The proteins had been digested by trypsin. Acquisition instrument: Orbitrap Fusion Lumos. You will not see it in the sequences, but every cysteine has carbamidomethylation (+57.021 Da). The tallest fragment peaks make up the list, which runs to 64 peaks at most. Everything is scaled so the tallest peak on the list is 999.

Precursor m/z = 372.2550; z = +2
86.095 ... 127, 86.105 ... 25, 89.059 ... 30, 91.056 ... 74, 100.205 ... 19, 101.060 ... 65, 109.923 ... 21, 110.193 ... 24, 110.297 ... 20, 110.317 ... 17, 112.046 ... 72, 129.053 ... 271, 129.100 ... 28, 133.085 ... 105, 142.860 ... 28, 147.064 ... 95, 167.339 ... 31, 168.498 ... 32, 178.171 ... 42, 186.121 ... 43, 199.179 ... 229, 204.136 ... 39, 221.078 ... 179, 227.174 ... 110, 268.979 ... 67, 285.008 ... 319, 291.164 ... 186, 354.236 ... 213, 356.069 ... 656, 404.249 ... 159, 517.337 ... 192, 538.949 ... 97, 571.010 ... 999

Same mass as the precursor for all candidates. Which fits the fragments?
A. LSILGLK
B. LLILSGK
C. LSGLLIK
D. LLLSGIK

LLILSGK, listed as B. b and y ions matched in the spectrum: 0 for A, 5 for B, 0 for C and 3 for D.

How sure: 95%
Fragment annotation: 86.095 (Imm-L/I); 129.100 (y1-18); 199.179 (a2); 204.136 (y2); 227.174 (b2); 291.164 (y3); 404.249 (y4); 517.337 (y5)